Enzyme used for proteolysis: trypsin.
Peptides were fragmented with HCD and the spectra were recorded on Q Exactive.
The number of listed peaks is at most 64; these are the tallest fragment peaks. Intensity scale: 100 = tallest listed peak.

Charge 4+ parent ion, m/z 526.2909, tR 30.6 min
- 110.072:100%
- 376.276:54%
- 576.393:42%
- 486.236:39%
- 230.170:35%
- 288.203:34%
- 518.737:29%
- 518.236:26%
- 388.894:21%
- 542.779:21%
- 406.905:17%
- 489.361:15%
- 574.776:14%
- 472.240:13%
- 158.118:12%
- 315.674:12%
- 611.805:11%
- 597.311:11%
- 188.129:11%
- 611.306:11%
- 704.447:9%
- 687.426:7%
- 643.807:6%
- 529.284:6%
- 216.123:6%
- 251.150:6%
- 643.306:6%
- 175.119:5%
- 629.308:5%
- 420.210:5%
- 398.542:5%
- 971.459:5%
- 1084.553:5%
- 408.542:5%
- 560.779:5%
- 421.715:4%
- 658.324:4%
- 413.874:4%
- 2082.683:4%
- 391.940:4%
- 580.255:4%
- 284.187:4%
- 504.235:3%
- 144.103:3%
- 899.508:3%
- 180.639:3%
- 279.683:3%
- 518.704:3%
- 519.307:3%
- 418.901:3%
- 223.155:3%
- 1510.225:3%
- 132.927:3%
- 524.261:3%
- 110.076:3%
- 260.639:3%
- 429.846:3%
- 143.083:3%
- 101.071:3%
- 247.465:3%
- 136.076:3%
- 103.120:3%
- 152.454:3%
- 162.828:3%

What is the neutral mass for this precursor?
2101.134 Da. Working: subtract the proton mass 1.00728 from the m/z, then multiply by 4.

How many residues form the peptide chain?
It contains 13 residues.

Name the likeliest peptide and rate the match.
[+229.1629]-ERDEM[+15.9949]EIHLQSLK[+229.1629] - 99%

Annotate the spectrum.
y1	376.276
y2	489.361
y3	576.393
y4	704.447
b3^2	315.674
b6^2	518.236
b7^2	574.776
b8^2	643.306
y4-NH3	687.426
b6-CH4SO	971.459
b7-CH4SO	1084.553
int IH-CO	223.155
int IH	251.150
immonium Q	101.071
immonium H	110.072
cleaved tag	230.170
b6^2 13C	518.737
b8^2 13C	643.807

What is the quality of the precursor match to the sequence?
From the calculated m/z, 526.2884, an error of +4.8 ppm follows.

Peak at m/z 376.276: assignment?
m/z 376.276 represents y1, namely the last residue (K), charge 1+.

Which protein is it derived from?
Golgin subfamily A member 3 (Golga3, P55937), residues 924 to 936.